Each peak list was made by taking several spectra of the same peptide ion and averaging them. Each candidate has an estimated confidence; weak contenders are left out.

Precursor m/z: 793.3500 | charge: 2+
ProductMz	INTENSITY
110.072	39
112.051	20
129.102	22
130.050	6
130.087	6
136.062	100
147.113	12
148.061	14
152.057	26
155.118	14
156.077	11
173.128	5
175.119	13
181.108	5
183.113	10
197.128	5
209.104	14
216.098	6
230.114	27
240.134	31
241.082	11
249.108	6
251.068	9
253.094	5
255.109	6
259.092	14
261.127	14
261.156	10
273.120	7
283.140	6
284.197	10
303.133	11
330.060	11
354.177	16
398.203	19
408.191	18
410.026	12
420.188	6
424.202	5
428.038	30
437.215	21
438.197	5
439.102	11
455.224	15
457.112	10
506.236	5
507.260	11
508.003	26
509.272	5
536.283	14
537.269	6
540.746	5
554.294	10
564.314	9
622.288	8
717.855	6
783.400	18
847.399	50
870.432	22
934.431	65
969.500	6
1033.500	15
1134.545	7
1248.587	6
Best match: S[Phospho]IGNTVSPQDVM[Oxidation]NK (99%)
Modifications: phosphorylation on S1 and oxidation on M12 | Molecular formula: C61H105N18O27PS | Calculated monoisotopic mass: 1584.6855 Da | Explained intensity: 40% | Protein: Isoleucine--tRNA ligase (ileS, P00956) | Position in protein: 606-619 | Protein's organism: Escherichia coli | Residues the ladder does not order: S1-G3, P8-Q9
Explained peaks: 147.113 -> y1, 261.156 -> y2, 408.191 -> y3, 507.260 -> y4, 622.288 -> y5, 847.399 -> y7, 424.202 -> y7²⁺, 934.431 -> y8, 1033.500 -> y9, 1134.545 -> y10, 1248.587 -> y11, 129.102 -> y1-H2O, 130.087 -> y1-NH3, 783.400 -> y7-CH4SO, 870.432 -> y8-CH4SO, 969.500 -> y9-CH4SO, 183.113 -> b2-H3PO4, 240.134 -> b3-H3PO4, 354.177 -> b4-H3PO4, 455.224 -> b5-H3PO4, 554.294 -> b6-H3PO4, 253.094 -> a2, 255.109 -> int(GNT-H2O), 273.120 -> int(GNT)

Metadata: Sample: Escherichia coli. Fragmented using HCD.